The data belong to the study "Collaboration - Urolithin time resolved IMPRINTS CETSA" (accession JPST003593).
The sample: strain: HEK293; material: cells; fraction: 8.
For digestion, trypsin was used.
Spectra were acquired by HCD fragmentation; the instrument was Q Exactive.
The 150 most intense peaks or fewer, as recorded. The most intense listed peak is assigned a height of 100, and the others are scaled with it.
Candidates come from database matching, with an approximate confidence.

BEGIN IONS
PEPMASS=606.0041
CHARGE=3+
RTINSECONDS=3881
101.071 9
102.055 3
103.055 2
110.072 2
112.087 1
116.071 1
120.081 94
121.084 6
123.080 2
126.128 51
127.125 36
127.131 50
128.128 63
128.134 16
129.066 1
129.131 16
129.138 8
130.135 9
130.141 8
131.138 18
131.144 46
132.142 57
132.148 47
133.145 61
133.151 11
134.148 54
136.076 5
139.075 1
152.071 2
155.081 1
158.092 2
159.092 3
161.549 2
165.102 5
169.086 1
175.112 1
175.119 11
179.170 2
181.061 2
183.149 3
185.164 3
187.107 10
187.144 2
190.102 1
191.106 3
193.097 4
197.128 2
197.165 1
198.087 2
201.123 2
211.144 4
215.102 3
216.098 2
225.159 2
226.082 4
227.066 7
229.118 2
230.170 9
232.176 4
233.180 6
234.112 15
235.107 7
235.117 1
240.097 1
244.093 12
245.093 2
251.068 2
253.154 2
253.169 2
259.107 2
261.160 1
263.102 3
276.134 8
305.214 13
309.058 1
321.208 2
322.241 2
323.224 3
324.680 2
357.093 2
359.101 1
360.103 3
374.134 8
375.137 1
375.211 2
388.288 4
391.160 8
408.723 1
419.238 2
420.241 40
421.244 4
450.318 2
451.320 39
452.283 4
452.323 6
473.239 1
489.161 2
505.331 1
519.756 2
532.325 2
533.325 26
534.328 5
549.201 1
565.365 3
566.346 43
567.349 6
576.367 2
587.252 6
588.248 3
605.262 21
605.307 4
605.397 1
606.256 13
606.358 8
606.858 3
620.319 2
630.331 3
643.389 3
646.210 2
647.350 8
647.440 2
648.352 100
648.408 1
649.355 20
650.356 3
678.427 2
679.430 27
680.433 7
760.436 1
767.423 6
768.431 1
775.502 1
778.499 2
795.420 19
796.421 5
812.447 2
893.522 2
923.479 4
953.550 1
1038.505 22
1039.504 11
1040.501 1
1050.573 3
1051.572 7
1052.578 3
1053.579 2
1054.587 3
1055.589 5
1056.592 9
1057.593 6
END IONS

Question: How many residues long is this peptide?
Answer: The peptide is 10 residues long.

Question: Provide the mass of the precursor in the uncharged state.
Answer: From (m/z − 1.00728) × 3 we get 1814.990 Da.

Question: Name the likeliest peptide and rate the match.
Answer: [+304.2071]-N[+0.9840]LDFQDVLDK[+304.2071] (confident, 99%)

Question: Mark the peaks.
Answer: 101.071 = immonium Q; 120.081 = immonium F; 121.084 = immonium F iso1; 126.128 = tag reporter; 127.125 = tag reporter; 127.131 = tag reporter; 128.128 = tag reporter; 128.134 = tag reporter; 129.131 = tag reporter; 129.138 = tag reporter; 130.135 = tag reporter; 130.141 = tag reporter; 131.138 = tag reporter; 131.144 = tag reporter; 132.142 = tag reporter; 132.148 = tag reporter; 133.145 = tag reporter; 133.151 = tag reporter; 134.148 = tag reporter; 187.107 = internal DV-CO; 201.123 = internal LD-CO; 215.102 = internal DV; 216.098 = internal QD-CO; 229.118 = internal LD; 235.107 = internal DF-CO; 244.093 = internal QD; 263.102 = internal DF; 276.134 = internal FQ; 305.214 = intact tag; 391.160 = internal DFQ; 420.241 = b1; 421.244 = b1 iso1; 451.320 = y1; 452.323 = y1 iso1; 505.331 = a2; 533.325 = b2; 534.328 = b2 iso1; 566.346 = y2; 567.349 = y2 iso1; 648.352 = b3; 649.355 = b3 iso1; 650.356 = b3 iso2; 679.430 = y3; 680.433 = y3 iso1; 767.423 = a4; 768.431 = a4 iso1; 778.499 = y4; 795.420 = b4; 796.421 = b4 iso1; 893.522 = y5; 923.479 = b5; 1038.505 = b6; 1039.504 = b6 iso1; 1040.501 = b6 iso2

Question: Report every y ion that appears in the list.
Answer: y1, y2, y3, y4 and y5.